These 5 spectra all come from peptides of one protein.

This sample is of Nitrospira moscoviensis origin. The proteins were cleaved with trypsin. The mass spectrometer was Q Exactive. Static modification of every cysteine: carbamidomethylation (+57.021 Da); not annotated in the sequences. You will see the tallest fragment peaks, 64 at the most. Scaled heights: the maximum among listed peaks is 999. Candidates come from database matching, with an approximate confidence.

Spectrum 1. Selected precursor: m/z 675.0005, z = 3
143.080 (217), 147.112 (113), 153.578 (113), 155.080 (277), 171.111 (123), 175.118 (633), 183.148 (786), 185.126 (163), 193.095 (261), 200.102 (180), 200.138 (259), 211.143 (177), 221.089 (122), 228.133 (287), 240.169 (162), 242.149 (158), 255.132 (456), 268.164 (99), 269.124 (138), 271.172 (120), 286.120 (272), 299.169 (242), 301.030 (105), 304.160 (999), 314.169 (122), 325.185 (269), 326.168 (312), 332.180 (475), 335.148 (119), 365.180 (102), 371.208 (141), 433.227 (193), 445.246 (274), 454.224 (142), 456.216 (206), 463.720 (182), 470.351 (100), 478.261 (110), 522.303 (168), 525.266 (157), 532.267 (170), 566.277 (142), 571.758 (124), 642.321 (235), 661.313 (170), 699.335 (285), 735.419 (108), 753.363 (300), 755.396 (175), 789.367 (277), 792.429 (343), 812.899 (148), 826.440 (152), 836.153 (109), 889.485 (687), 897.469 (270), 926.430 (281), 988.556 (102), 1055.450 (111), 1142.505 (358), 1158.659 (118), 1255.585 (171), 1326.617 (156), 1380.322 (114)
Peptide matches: {"MGPINLAAISEHQELDER": "high, 99%"}
Assigned peaks: y1 = 175.118 | int. GPI = 268.164 | b3 = 286.120 | int. NLA = 299.169 | y2 = 304.160 | int. PIN = 325.185 | y7^2+ = 463.720 | y4 = 532.267 | y9^2+ = 571.758 | y5 = 661.313 | y12^2+ = 699.335 | y6 = 789.367 | y14^2+ = 812.899 | y7 = 926.430 | y9 = 1142.505 | y10 = 1255.585 | y11 = 1326.617

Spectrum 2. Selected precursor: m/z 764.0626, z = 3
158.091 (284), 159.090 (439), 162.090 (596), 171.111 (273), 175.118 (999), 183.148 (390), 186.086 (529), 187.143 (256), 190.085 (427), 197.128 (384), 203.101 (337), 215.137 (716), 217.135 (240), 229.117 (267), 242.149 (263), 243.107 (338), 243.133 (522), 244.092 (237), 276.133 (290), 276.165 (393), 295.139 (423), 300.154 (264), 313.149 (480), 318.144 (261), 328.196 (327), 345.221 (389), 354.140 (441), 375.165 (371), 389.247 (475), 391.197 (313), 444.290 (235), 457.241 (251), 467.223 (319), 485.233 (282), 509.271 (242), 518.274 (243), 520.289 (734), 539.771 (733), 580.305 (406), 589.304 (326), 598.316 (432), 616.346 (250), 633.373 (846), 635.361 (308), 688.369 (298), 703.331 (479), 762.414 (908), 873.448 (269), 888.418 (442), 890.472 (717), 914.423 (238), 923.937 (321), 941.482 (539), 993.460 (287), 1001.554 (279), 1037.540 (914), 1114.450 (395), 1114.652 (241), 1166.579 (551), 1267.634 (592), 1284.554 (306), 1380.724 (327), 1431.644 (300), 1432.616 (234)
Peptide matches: {"LEGGAGLPSQLTEFQELMITR": "high, 99%"}
Assigned peaks: y1-17 = 158.091 | int. GL = 171.111 | y1 = 175.118 | int. GGA = 186.086 | a2 = 215.137 | int. QL = 242.149 | int. GGAG = 243.107 | b2 = 243.133 | int. EGG = 244.092 | int. FQ = 276.133 | y2 = 276.165 | int. PSQ-18 = 295.139 | b3 = 300.154 | int. PSQ = 313.149 | y3 = 389.247 | a6 = 457.241 | b6-18 = 467.223 | b6 = 485.233 | y4 = 520.289 | b7-18 = 580.305 | b7 = 598.316 | y5-17 = 616.346 | y5 = 633.373 | y6 = 762.414 | y7-17 = 873.448 | y7 = 890.472 | y8 = 1037.540 | y9 = 1166.579 | y10 = 1267.634 | y11 = 1380.724

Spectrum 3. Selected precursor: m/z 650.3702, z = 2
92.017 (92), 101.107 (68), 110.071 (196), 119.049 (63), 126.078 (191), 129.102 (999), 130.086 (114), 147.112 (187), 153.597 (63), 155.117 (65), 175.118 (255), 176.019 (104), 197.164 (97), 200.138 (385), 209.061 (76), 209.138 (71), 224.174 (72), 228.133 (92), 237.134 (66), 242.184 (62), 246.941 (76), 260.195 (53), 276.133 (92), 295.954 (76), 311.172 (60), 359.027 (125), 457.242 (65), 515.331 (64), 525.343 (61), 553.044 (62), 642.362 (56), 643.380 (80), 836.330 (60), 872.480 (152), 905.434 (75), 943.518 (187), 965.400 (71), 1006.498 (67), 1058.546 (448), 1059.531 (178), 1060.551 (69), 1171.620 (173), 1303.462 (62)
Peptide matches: {"KLDATQQNLLR": "high, 99%"}
Assigned peaks: a1 = 101.107 | y1 = 175.118 | b2-18 = 224.174 | b2 = 242.184 | y4 = 515.331 | y5 = 643.380 | y7 = 872.480 | y8 = 943.518 | y9 = 1058.546 | y10 = 1171.620

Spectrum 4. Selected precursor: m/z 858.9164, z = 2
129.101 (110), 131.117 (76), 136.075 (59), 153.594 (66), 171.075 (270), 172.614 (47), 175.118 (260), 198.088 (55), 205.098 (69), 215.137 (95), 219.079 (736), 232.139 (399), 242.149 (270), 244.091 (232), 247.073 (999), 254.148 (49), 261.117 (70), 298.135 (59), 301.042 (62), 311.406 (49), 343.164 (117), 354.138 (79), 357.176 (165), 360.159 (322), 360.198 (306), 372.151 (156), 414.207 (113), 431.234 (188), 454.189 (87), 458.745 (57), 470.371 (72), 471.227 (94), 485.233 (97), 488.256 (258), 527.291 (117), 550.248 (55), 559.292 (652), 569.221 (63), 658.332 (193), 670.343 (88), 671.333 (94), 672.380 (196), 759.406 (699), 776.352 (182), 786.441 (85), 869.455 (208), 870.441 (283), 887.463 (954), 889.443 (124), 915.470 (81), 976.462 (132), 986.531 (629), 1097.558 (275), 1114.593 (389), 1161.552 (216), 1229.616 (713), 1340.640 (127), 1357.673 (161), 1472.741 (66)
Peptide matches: {"DMLQDQVQSLAQQGR": "high, 99%"}
Assigned peaks: y1 = 175.118 | a2 = 219.079 | y2 = 232.139 | int. LQ = 242.149 | int. QD = 244.091 | b2 = 247.073 | int. LQD = 357.176 | b3 = 360.159 | y3 = 360.198 | int. QDQ = 372.151 | y4-17 = 471.227 | int. LQDQ = 485.233 | y4 = 488.256 | y5 = 559.292 | y6 = 672.380 | y7 = 759.406 | y8-18 = 869.455 | y8-17 = 870.441 | y8 = 887.463 | y9 = 986.531 | y10-17 = 1097.558 | y10 = 1114.593 | y11 = 1229.616 | y12-17 = 1340.640 | y12 = 1357.673
Likely co-fragmented peptide: RQEIMKEIEGSLGQSLTEDQQR, charge 3, m/z 859.09; its peaks: b3 = 414.207 | y3 = 431.234 | b4 = 527.291 | b5 = 658.332 | y6 = 776.352 | b7 = 915.470 | y8 = 976.462

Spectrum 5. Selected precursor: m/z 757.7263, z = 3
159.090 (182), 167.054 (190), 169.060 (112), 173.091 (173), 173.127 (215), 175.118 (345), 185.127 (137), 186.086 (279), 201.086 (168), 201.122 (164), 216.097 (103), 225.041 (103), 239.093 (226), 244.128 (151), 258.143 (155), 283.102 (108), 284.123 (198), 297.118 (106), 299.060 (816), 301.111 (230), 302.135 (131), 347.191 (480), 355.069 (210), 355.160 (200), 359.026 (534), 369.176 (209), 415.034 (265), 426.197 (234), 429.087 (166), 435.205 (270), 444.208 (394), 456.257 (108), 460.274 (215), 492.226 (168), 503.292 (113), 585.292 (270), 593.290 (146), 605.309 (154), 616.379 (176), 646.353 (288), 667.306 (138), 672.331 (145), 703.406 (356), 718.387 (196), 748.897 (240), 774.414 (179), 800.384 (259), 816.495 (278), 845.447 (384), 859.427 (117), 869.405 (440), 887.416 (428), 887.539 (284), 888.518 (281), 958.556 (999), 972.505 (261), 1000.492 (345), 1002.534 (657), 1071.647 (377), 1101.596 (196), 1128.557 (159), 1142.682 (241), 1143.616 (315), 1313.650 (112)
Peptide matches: {"RLGEESQSLQGQLAQWIAEK": "high, 99%"}
Assigned peaks: imm W = 159.090 | y2-18 = 258.143 | y3 = 347.191 | b8-18^2+ = 435.205 | b8^2+ = 444.208 | b4 = 456.257 | y4 = 460.274 | b5 = 585.292 | b11^2+ = 593.290 | y5 = 646.353 | b6 = 672.331 | y6 = 774.414 | b7 = 800.384 | y7 = 845.447 | a8 = 859.427 | b8-18 = 869.405 | b8 = 887.416 | a9 = 972.505 | b9 = 1000.492 | b10 = 1128.557 | y10 = 1143.616 | b12 = 1313.650

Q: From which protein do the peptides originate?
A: Chromosome partition protein Smc (smc, A0A0K2G869).

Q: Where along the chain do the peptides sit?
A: LEGGAGLPSQLTEFQELMITR (93-113), KLDATQQNLLR (191-201), DMLQDQVQSLAQQGR (718-732), RLGEESQSLQGQLAQWIAEK (782-801), MGPINLAAISEHQELDER (1020-1037).

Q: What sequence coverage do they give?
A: covered=85; length=1228 residues; coverage=7%